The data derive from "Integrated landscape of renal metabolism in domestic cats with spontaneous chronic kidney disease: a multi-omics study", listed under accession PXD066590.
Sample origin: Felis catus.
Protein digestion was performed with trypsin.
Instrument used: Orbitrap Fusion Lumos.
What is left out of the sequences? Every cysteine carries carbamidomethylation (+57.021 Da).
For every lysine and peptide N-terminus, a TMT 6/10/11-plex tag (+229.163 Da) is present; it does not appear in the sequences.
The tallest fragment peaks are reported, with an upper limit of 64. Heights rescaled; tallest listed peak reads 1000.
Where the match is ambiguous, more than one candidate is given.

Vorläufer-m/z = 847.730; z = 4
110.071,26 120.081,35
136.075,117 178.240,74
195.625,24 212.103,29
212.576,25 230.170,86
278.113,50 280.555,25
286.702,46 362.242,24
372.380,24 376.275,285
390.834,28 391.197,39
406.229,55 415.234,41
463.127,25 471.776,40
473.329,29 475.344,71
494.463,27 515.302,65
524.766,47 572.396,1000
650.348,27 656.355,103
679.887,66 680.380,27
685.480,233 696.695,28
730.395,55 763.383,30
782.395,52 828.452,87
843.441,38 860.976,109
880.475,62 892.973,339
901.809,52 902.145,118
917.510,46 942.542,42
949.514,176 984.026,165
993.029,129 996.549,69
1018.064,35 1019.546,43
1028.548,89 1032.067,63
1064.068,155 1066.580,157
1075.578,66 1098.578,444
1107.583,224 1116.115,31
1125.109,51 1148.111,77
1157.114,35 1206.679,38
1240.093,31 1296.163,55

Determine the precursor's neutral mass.
From (m/z − 1.00728) × 4 we get 3386.891 Da.

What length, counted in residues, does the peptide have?
27 residues long.

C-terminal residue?
Lysine, K.

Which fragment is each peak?
y1 +K (376.275), y2 +V (475.344), y3 +P (572.396), y3^2+ (286.702), y4 +L (685.480), b3 +AVD (515.302), b5 +QS (730.395), b7 +VL (942.542), b10^2+ +LM[+15.9949]R (679.887), b13^2+ +PEA (828.452), b14^2+ +E (892.973), b15^2+ +L (949.514), b16^2+ +S (993.029), b17^2+ +A (1028.548), b18^2+ +A (1064.068), b19^2+ +S (1107.583), b20^2+ +V (1157.114), b16-H2O^2+ (984.026), b17-H2O^2+ (1019.546), b19-H2O^2+ (1098.578), b20-H2O^2+ (1148.111), internal YN (278.113), internal YNL (391.197), immonium Y (136.075), intact tag (230.170)

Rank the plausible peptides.
  AVDQSVLLM[+15.9949]RPEAELSAASVYNLLPVK (very high, 99%)

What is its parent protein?
Alpha-2-macroglobulin (A2M, A0ABI7YCN6), residues 588 to 614.

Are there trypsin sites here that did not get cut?
There are none.